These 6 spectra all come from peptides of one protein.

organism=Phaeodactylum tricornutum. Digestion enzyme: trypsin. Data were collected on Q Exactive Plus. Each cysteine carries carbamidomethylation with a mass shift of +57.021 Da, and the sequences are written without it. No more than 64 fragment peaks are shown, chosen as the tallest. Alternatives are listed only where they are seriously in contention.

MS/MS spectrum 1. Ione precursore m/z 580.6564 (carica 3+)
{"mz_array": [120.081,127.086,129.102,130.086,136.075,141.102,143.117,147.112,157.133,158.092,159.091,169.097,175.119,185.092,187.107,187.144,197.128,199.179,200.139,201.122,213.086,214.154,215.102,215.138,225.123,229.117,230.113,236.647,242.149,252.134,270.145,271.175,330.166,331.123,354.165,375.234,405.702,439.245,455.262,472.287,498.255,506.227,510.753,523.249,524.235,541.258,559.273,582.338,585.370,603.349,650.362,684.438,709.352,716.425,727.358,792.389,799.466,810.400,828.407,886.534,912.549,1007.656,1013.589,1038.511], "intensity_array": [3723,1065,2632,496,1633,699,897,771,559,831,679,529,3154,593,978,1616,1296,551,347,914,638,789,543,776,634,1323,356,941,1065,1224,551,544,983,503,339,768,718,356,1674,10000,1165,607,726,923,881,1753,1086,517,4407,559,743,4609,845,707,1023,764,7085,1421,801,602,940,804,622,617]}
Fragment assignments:
175.119: y1
375.234: y3
472.287: y4
236.647: y4++
585.370: y5
684.438: y6
799.466: y7
912.549: y8
1013.589: y9
242.149: b2
559.273: b5
727.358: b7
828.407: b8
158.092: y1-NH3
271.175: y2-NH3
455.262: y4-NH3
582.338: y11-H2O++
225.123: b2-NH3
354.165: b3-NH3
541.258: b5-H2O
709.352: b7-H2O
810.400: b8-H2O
1038.511: b10-H2O
214.154: a2
141.102: internal PA-CO
169.097: internal PA
185.092: internal SP
187.107: internal DV-CO
187.144: internal TI-CO
197.128: internal TI-H2O
201.122: internal SI
215.102: internal DV
215.138: internal TI
229.117: internal ID
252.134: internal PAT-H2O
270.145: internal PAT
330.166: internal TID
498.255: internal PATID
Possible peptides:
#1 QLETSPATIDVLPSIR (99%)

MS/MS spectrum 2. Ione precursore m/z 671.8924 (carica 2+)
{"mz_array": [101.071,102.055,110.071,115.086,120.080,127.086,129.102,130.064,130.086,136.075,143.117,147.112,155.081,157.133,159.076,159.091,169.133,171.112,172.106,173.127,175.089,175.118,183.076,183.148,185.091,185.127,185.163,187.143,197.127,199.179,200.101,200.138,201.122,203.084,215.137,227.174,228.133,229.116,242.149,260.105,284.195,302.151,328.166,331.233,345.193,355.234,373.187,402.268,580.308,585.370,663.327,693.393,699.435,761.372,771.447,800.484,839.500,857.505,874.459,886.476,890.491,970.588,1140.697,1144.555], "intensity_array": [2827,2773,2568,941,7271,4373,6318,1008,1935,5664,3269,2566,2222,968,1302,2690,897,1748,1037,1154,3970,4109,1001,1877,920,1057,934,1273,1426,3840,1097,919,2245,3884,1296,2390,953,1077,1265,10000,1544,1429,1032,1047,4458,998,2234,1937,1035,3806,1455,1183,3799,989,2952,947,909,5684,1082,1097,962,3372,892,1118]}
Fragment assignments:
147.112: y1
331.233: y3
402.268: y4
699.435: y7
800.484: y8
857.505: y9
970.588: y10
1140.697: y12
203.084: b2
260.105: b3
373.187: b4
129.102: y1-H2O
130.086: y1-NH3
839.500: y9-H2O
175.089: a2
345.193: a4
242.149: internal VAA
284.195: internal GLL
302.151: internal MGL
355.234: internal VAAL
Possible peptides:
#1 AMGLLGTPTVAALK (99%)
Likely also present: QAEEDWPSLLR [z=2] - y1 175.118, b2 200.101, y5 585.370, y6 771.447, y7 886.476, y9 1144.555

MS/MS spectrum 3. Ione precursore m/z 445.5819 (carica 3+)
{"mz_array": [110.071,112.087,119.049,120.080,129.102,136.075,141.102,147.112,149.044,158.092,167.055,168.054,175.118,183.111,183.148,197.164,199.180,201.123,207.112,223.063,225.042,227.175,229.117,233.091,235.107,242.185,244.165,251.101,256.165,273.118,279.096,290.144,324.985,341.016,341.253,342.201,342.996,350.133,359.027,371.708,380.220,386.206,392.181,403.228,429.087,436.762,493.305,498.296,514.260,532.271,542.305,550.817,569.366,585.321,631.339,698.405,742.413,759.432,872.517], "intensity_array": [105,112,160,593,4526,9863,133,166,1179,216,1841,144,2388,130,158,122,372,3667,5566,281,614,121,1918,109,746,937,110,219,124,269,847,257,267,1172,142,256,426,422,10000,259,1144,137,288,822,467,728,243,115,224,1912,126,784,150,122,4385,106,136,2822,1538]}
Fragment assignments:
175.118: y1
290.144: y2
403.228: y3
532.271: y4
631.339: y5
759.432: y6
380.220: y6++
872.517: y7
436.762: y7++
493.305: y8++
550.817: y9++
235.107: b2
350.133: b3
158.092: y1-NH3
273.118: y2-NH3
386.206: y3-NH3
514.260: y4-H2O
742.413: y6-NH3
371.708: y6-NH3++
542.305: y9-NH3++
207.112: a2
199.180: internal IL-CO
201.123: internal DI-CO
227.175: internal IL
229.117: internal DI
242.185: internal LK
251.101: internal YD-CO
279.096: internal YD
341.253: internal LKV
342.201: internal DIL
392.181: internal YDI
112.087: imm(R-NH3)
136.075: imm(Y)
Possible peptides:
#1 AYDILKVELDR (99%)

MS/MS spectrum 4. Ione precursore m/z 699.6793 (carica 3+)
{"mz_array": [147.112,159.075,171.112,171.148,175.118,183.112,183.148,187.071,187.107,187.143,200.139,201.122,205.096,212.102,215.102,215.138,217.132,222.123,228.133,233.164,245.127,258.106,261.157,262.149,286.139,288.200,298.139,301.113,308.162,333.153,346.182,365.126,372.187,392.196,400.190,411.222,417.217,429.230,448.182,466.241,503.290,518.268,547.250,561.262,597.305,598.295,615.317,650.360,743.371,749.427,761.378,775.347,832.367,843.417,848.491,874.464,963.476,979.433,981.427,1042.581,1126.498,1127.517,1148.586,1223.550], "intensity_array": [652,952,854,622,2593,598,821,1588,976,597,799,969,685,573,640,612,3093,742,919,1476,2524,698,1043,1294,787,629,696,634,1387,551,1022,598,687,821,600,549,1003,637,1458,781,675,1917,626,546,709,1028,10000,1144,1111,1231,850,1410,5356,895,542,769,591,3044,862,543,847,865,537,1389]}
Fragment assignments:
175.118: y1
346.182: y3
417.217: y4
518.268: y5
615.317: y6
308.162: y6++
775.347: y7
832.367: y8
979.433: y9
1126.498: y10
1223.550: y11
261.157: b2
561.262: b5
761.378: b7
874.464: b8
400.190: y4-NH3
597.305: y6-H2O
598.295: y6-NH3
743.371: b7-H2O
233.164: a2
183.112: internal VT-H2O
187.107: internal DV-CO
187.143: internal TL-CO
201.122: internal VT
205.096: internal FG
215.102: internal DV
215.138: internal TL
217.132: internal PF-CO
245.127: internal PF
301.113: internal GQD
333.153: internal FGQ
365.126: internal FGC
392.196: internal PFF
429.230: internal DVTL
448.182: internal FGQD
Possible peptides:
#1 IFGQDVTLPFFGCPTAGNR (99%)

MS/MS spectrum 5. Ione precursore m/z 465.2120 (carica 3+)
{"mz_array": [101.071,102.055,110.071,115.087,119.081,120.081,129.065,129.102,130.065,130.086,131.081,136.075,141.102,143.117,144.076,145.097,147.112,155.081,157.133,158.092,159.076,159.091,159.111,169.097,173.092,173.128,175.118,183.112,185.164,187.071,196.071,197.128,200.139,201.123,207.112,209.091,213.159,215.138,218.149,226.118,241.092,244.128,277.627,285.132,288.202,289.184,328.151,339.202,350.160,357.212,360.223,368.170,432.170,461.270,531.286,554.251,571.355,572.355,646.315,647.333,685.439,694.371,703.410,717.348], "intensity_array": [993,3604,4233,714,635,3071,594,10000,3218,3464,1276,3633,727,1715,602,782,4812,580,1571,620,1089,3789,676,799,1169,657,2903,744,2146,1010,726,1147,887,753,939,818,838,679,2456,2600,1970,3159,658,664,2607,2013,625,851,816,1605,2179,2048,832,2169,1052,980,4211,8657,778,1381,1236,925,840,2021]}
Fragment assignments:
147.112: y1
218.149: y2
289.184: y3
145.097: y3++
360.223: y4
461.270: y5
647.333: y7
432.170: b3
129.102: y1-H2O
130.086: y1-NH3
200.139: y2-H2O
201.123: y2-NH3
368.170: b3-CH4SO
554.251: b4-CH4SO
226.118: internal TAA-H2O
244.128: internal TAA
102.055: imm(E)
110.071: imm(H)
120.081: imm(F)
159.091: imm(W)
Possible peptides:
#1 M[Oxidation]FHWEGETAAAK (99%)

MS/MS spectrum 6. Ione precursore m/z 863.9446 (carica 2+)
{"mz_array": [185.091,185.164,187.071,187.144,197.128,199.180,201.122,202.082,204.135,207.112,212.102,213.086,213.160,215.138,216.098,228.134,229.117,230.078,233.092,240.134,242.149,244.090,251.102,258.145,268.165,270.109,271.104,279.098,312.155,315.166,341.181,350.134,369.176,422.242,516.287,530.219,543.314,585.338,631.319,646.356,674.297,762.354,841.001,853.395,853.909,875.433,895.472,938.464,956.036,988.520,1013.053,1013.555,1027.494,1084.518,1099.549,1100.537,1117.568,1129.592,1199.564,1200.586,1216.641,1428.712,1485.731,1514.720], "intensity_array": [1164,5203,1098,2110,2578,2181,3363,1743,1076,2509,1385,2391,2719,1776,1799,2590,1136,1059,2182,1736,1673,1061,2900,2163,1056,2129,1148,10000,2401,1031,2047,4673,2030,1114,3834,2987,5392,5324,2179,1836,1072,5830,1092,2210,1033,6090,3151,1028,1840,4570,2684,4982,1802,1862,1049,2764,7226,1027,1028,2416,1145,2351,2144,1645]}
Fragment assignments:
516.287: y5
631.319: y6
762.354: y7
875.433: y8
988.520: y9
1117.568: y10
1216.641: y11
1428.712: y13
1485.731: y14
242.149: b3
1099.549: y10-H2O
1100.537: y10-NH3
228.134: internal AVG
230.078: internal DGG
270.109: internal GPD
312.155: internal PDV
369.176: internal VGPD
Possible peptides:
#1 AAVGPDVEIIMDGGVQR (99%)

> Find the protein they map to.
FMN hydroxy acid dehydrogenase domain-containing protein (PTTT1_LOCUS47036, A0A8J9SF58).

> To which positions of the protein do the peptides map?
IFGQDVTLPFFGCPTAGNR (46-64), MFHWEGETAAAK (65-76), QLETSPATIDVLPSIR (257-272), AAVGPDVEIIMDGGVQR (273-289), AYDILKVELDR (325-335), AMGLLGTPTVAALK (336-349).

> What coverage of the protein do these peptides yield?
The covered part amounts to 89 of 381 residues (23%).